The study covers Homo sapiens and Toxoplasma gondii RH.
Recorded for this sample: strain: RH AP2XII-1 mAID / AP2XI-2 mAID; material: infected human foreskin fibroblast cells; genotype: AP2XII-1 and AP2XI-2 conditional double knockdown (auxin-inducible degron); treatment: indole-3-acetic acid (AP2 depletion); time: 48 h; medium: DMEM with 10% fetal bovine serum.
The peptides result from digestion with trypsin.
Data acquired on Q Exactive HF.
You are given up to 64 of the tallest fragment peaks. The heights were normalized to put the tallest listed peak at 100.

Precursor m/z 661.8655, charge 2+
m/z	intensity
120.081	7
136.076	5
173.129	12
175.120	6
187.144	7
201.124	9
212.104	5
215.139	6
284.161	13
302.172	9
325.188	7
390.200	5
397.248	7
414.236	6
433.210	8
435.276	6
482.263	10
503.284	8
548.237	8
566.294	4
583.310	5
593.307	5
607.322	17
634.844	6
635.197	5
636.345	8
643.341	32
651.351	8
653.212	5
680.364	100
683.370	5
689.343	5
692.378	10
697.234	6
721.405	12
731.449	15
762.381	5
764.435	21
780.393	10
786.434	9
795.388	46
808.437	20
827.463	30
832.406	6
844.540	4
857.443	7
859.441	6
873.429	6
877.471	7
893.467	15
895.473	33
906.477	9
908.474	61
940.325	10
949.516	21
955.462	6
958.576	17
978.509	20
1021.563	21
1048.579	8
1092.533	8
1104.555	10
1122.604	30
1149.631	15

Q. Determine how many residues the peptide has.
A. The peptide is 12 residues long.

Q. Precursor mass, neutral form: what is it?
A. 1321.716 Da, calculated as (m/z − 1.00728) × 2.

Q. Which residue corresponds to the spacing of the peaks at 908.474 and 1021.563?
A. The gap is 113.089, which matches leucine or isoleucine (L/I), residue mass 113.084.

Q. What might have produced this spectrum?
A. SLTLLDPTYATK
Chance of being right: 0.99

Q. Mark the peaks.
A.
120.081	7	n/a
136.076	5	immonium Y
173.129	12	a2+
175.120	6	n/a
187.144	7	n/a
201.124	9	b2+
212.104	5	n/a
215.139	6	n/a
284.161	13	b3-H2O+
302.172	9	b3+
325.188	7	n/a
390.200	5	n/a
397.248	7	b4-H2O+
414.236	6	n/a
433.210	8	PTYA internal
435.276	6	n/a
482.263	10	y4+
503.284	8	n/a
548.237	8	n/a
566.294	4	n/a
583.310	5	y5+
593.307	5	n/a
607.322	17	n/a
634.844	6	n/a
635.197	5	n/a
636.345	8	n/a
643.341	32	n/a
651.351	8	n/a
653.212	5	n/a
680.364	100	y6+
683.370	5	n/a
689.343	5	n/a
692.378	10	n/a
697.234	6	n/a
721.405	12	n/a
731.449	15	n/a
762.381	5	n/a
764.435	21	n/a
780.393	10	n/a
786.434	9	n/a
795.388	46	y7+
808.437	20	n/a
827.463	30	n/a
832.406	6	n/a
844.540	4	n/a
857.443	7	n/a
859.441	6	n/a
873.429	6	n/a
877.471	7	n/a
893.467	15	n/a
895.473	33	n/a
906.477	9	n/a
908.474	61	y8+
940.325	10	n/a
949.516	21	n/a
955.462	6	n/a
958.576	17	n/a
978.509	20	n/a
1021.563	21	y9+
1048.579	8	n/a
1092.533	8	n/a
1104.555	10	n/a
1122.604	30	y10+
1149.631	15	n/a

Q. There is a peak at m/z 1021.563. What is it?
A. m/z 1021.563: y9+, the last 9 residues (LLDPTYATK), charge 1+.

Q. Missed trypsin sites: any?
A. It has none.

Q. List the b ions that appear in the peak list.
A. b2 and b3.